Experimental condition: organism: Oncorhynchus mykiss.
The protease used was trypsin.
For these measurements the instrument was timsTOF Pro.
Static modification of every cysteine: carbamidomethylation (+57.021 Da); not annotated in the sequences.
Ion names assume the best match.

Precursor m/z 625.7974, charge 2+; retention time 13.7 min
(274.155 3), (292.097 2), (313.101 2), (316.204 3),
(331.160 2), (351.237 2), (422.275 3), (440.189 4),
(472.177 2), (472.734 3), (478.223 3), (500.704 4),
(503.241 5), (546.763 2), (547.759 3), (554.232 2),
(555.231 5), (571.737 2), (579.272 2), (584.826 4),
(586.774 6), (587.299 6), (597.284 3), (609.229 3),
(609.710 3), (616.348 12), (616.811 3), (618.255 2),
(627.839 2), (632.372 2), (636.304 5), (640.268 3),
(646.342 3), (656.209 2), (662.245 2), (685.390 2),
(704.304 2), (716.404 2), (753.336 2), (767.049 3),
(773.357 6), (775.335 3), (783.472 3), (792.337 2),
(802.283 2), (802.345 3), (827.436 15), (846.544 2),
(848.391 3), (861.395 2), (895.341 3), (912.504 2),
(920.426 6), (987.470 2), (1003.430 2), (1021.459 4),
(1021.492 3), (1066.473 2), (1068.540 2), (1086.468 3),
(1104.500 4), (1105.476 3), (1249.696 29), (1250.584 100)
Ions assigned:
636.304 y5
773.357 y6
920.426 y7
1021.492 y8
546.763 y9 2+
597.284 y10 2+
331.160 b4
478.223 b5
1003.430 b9
1086.468 b10-H2O
1250.584 parent
Proposed sequence: GTATFHCDITK
Probability: 90%
Alternatives: none found
Mods: only the fixed ones | Molecular formula: C53H83N15O18S | Precursor mass error: +3.3 ppm | Intensity explained: 40% | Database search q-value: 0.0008 | Order taken from the database: C7-I9, T10-K11